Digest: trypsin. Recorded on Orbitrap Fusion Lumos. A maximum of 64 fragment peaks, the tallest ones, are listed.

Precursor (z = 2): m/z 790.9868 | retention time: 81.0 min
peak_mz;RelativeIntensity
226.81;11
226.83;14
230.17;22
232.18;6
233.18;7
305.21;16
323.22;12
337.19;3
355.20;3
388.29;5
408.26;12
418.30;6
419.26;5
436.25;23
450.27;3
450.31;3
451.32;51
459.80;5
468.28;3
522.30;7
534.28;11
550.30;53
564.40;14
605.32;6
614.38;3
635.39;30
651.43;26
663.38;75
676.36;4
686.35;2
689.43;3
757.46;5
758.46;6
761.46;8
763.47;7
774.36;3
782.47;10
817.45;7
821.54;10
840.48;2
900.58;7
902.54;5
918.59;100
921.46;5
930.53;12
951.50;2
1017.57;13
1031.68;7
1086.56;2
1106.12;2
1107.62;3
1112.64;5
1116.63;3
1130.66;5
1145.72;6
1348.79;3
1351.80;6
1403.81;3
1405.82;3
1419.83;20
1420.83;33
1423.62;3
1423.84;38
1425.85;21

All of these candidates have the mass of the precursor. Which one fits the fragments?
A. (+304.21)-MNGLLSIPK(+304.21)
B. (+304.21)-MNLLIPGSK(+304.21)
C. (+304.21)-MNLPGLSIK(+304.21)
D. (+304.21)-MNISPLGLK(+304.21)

Answer: C

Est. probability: 99%
Fragment matches: 305.21 whole tag; 355.20 internal PGLS; 408.26 a1; 436.25 b1; 451.32 y1; 459.80 y6^2+; 468.28 internal PGLSI; 522.30 a2; 550.30 b2; 564.40 y2; 635.39 a3; 651.43 y3; 663.38 b3; 782.47 precursor-NH3^2+; 817.45 b5; 821.54 y5; 900.58 y6-H2O; 902.54 a6; 918.59 y6; 930.53 b6; 1017.57 b7; 1031.68 y7; 1112.64 b8-H2O; 1130.66 b8; 1145.72 y8